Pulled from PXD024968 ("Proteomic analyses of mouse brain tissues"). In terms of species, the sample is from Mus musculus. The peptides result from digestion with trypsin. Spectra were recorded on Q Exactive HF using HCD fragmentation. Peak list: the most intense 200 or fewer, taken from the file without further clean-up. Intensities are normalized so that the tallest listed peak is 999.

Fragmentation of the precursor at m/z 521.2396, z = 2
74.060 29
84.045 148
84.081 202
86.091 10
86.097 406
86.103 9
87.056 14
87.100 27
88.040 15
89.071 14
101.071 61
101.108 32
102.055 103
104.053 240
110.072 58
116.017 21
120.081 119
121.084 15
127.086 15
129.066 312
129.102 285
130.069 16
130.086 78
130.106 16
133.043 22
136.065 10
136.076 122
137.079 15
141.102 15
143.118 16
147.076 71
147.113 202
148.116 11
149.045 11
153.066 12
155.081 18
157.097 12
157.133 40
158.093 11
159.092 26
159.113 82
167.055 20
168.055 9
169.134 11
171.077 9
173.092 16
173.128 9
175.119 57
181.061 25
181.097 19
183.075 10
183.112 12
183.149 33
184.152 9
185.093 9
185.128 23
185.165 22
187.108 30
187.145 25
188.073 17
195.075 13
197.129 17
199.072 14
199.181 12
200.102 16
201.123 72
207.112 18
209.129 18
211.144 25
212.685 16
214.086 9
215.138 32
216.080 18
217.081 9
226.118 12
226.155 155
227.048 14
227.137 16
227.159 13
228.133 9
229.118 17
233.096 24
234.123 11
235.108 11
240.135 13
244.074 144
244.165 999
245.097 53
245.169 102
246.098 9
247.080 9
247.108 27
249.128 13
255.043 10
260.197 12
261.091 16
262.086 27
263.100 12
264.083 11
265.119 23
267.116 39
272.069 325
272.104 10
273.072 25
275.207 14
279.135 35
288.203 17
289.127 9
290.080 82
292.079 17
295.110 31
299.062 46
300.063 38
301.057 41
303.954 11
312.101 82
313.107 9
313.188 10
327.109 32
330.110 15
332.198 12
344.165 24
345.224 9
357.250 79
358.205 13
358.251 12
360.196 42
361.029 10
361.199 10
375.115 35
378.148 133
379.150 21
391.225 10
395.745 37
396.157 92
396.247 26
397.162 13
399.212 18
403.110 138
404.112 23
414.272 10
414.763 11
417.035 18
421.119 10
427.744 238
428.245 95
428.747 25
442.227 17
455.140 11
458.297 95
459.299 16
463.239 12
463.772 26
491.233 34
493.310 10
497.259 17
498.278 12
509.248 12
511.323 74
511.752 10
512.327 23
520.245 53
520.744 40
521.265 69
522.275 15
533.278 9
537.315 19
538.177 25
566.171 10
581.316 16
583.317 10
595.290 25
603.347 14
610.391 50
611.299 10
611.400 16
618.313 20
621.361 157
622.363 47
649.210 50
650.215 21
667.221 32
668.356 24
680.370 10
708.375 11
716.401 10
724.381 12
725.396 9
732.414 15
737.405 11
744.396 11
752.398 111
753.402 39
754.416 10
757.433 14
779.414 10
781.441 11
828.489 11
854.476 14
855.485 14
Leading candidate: EC[Carbamidomethyl]MYTIPK (0.99)
PTMs: carbamidomethylation on C2; Formula: C45H72N10O14S2; Calculated mass: 1040.4671 Da; Precursor mass error: -2.3 ppm; Share of listed intensity explained: 57%; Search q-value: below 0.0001; Taxon: Mus musculus; Residues the ladder does not order: E1-C2
What each peak is: 74.060 (imm. T); 84.045 (imm. E-H2O); 84.081 (imm. K-NH3); 86.097 (imm. L/I); 87.100 (imm. L/I isotope); 101.108 (imm. K); 102.055 (a_1); 104.053 (imm. M); 129.102 (y_1-H2O); 130.086 (y_1-NH3); 130.106 (y_1-H2O isotope); 133.043 (imm. C(cam)); 136.076 (imm. Y); 137.079 (imm. Y isotope); 147.113 (y_1); 148.116 (y_1 isotope); 183.149 (internal IP-CO); 184.152 (internal IP-CO isotope); 187.145 (internal TI-CO); 197.129 (internal TI-H2O); 211.144 (internal IP); 215.138 (internal TI); 226.155 (y_2-H2O); 227.137 (y_2-NH3); 227.159 (y_2-H2O isotope); 244.165 (y_2); 245.169 (y_2 isotope); 247.108 (internal YT-H2O); 262.086 (a_2); 264.083 (internal C[Carbamidomethyl]M-CO); 265.119 (internal YT); 267.116 (internal MY-CO); 272.069 (b_2-H2O); 273.072 (b_2-H2O isotope); 290.080 (b_2); 292.079 (internal C[Carbamidomethyl]M); 295.110 (internal MY); 357.250 (y_3); 358.251 (y_3 isotope); 378.148 (internal MYT-H2O); 379.150 (internal MYT-H2O isotope); 396.157 (internal MYT); 397.162 (internal MYT isotope); 403.110 (b_3-H2O); 404.112 (b_3-H2O isotope); 421.119 (b_3); 455.140 (internal C[Carbamidomethyl]MY); 458.297 (y_4); 459.299 (y_4 isotope); 566.171 (b_4-H2O); 603.347 (y_5-H2O); 621.361 (y_5); 622.363 (y_5 isotope); 667.221 (b_5-H2O); 752.398 (y_6); 753.402 (y_6 isotope)